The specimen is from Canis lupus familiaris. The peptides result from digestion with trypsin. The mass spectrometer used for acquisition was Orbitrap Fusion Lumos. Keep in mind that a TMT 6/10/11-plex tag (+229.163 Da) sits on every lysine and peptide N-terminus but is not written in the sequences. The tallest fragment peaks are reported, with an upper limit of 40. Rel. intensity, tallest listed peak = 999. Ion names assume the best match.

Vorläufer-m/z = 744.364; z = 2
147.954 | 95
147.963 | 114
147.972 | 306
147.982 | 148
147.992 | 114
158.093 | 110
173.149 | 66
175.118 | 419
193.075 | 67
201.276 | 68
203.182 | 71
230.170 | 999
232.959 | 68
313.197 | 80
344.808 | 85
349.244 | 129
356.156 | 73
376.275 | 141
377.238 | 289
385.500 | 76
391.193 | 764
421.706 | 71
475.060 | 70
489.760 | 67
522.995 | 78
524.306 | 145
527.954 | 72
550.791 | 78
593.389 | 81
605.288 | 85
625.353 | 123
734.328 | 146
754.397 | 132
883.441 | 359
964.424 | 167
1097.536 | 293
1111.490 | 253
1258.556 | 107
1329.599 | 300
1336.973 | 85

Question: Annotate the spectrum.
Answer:
  158.093 y1-NH3
  175.118 y1
  230.170 cleaved tag
  349.244 a1
  377.238 b1
  391.193 y3
  524.306 b2
  605.288 y5
  625.353 b3
  734.328 y6
  754.397 b4
  883.441 b5
  964.424 y8
  1097.536 b7
  1111.490 y9

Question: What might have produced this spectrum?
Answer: FFTEEVDSER [confident, 99%]

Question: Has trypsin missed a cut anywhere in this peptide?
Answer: No missed sites.